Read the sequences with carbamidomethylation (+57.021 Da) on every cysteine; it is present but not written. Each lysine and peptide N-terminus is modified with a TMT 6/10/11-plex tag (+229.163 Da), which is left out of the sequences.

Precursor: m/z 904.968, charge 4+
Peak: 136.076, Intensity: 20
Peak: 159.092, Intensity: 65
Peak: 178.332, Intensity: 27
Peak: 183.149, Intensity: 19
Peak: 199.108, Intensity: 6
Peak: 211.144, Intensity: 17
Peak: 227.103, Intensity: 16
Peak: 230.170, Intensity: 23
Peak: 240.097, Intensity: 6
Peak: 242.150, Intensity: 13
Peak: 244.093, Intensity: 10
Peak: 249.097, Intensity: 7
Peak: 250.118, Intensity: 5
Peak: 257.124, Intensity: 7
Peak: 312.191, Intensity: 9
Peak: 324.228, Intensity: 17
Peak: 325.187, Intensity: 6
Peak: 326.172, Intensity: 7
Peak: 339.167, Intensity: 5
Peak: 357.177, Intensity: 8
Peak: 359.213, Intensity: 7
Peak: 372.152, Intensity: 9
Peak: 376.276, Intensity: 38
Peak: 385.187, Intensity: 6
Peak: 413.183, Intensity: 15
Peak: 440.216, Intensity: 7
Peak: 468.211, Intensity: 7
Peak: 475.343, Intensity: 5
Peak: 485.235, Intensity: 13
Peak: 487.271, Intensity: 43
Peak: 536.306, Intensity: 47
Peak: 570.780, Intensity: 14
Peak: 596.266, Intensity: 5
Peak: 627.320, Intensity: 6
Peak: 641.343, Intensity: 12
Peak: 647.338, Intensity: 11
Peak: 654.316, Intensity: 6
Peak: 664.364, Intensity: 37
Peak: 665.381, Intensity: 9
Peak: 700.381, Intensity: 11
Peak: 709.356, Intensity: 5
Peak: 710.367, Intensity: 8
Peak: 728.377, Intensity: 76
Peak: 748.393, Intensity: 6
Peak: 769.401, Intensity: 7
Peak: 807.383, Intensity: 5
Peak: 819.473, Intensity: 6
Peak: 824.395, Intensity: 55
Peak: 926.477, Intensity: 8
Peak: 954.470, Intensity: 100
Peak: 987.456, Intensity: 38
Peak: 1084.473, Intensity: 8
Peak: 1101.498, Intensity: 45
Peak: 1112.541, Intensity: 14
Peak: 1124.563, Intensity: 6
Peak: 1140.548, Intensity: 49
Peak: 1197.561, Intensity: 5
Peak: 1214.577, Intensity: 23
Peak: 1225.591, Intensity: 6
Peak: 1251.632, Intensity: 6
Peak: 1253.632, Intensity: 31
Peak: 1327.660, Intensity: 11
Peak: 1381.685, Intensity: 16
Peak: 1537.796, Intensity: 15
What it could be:
- EQPGSPEWIQLDQQITPLLLNYCQCK (99%)
Modified residues: only the fixed ones | Elemental formula: C155[13C]8H256N38[15N]2O48S2 | Calculated monoisotopic mass: 3615.8471 Da | Backbone bonds with an ion: 17 of 25 | From protein: AH receptor-interacting protein (AIP, O00170) | Position in protein: 216-241 | Protein's organism: Homo sapiens | Precursor neutral mass: 3615.843 Da | Residues whose order the peaks leave open: P3-G4, P6-E7, L11-T16, P17-L18
Fragment assignments:
imm. Y: 136.076
imm. W: 159.092
PL-CO internal: 183.149
TP internal: 199.108
PL internal: 211.144
PE internal: 227.103
tag ion: 230.170
IQ internal: 242.150
DQ internal: 244.093
QQ internal: 257.124
ITP internal: 312.191
PLL internal: 324.228
PGSP internal: 339.167
QLD internal: 357.177
b1: 359.213
DQQ internal: 372.152
y1: 376.276
PEW internal: 413.183
QLDQ internal: 485.235
b2: 487.271
y2: 536.306
b4: 641.343
y3-NH3: 647.338
y3: 664.364
a5: 700.381
b5-H2O: 710.367
b5: 728.377
y10^2: 769.401
y4: 824.395
a7: 926.477
b7: 954.470
y5: 987.456
y6-NH3: 1084.473
y6: 1101.498
b8: 1140.548
y7-NH3: 1197.561
y7: 1214.577
b9: 1253.632
y8: 1327.660
b10: 1381.685
y10: 1537.796

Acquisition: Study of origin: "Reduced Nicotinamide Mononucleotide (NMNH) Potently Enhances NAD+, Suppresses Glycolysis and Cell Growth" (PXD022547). Source species: Homo sapiens. Protein digestion was performed with trypsin. Fragmentation by HCD; spectra measured on Orbitrap Fusion Lumos.